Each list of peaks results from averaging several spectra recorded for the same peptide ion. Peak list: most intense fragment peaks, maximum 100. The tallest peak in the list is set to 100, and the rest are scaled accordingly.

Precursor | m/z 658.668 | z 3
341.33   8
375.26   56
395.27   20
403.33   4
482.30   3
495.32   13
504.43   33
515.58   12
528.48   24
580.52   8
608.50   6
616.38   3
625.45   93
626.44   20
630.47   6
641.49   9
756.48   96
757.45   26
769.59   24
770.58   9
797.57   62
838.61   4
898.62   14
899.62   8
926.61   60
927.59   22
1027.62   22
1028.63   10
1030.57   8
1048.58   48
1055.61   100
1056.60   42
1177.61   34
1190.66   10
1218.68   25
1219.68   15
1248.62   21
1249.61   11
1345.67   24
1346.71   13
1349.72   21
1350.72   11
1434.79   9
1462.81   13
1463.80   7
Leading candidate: RVIYPPAEEYMIHAER (confidence 0.99)
Modifications: none; Molecular formula: C89H136N24O25S; Matched intensity: 88%
Interpreted peaks:
a3 341.33
y3 375.26
y4-NH3 495.32
a4 504.43
b9(2+) 528.48
y9-H2O(2+) 580.52
y5-NH3 608.50
y5 625.45
y5 13C 626.44
y6 756.48
y6 13C 757.45
a7 769.59
b7 797.57
a8 898.62
b8 926.61
b8 13C 927.59
y8-H2O 1030.57
y8 1048.58
b9 1055.61
b9 13C 1056.60
y9 1177.61
b10 1218.68
b10 13C 1219.68
y10 1248.62
y10 13C 1249.61
y11 1345.67
y11 13C 1346.71
b11 1349.72
b11 13C 1350.72
b12 1462.81
b12 13C 1463.80

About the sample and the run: The biological material was derived from Zea mays. Fragmentation | HCD. Fragment m/z values are accurate only to about 0.5.